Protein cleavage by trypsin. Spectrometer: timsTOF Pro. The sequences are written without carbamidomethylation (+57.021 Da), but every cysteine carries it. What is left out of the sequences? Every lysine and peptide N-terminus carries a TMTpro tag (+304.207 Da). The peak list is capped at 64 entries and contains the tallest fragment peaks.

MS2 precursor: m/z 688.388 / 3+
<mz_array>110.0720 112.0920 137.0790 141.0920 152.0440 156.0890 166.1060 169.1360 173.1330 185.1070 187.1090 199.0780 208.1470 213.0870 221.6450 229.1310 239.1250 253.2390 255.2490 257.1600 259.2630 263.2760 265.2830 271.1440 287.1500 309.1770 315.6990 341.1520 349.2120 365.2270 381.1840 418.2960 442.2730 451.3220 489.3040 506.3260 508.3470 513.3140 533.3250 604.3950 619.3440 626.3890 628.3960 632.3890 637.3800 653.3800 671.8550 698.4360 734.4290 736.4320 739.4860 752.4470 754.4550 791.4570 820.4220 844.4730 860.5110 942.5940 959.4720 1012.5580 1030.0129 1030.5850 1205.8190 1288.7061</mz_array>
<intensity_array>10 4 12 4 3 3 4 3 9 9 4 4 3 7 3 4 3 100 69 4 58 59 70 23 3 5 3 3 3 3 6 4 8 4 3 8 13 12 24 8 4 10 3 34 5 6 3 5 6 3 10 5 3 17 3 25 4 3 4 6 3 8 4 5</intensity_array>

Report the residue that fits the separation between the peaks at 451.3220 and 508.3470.
A residue mass of 57.0215, that of glycine (G), matches the observed gap of 57.0250.

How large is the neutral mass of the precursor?
2062.142 Da, where the mass equals 3 times (m/z − 1.00728).

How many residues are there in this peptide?
Length: 14 residues.

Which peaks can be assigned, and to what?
{"451.32": "y(1) +K", "508.35": "y(2) +G", "637.38": "y(3) +E", "734.43": "y(4) +P", "791.46": "y(5) +G", "418.30": "b(1) +I", "533.33": "b(2) +D", "632.39": "b(3) +V", "844.47": "b(5) +PD", "1030.59": "b(7) +VS", "1012.56": "b(7)-18", "604.40": "a(3)"}

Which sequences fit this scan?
{"IDVPDVSIEGPEGK": "very strong"}

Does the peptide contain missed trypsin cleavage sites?
Missed sites: 0.

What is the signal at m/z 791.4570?
It is y(5) at m/z 791.4570: the last 5 residues (GPEGK), charge 1+.

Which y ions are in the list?
y1, y2, y3, y4 and y5.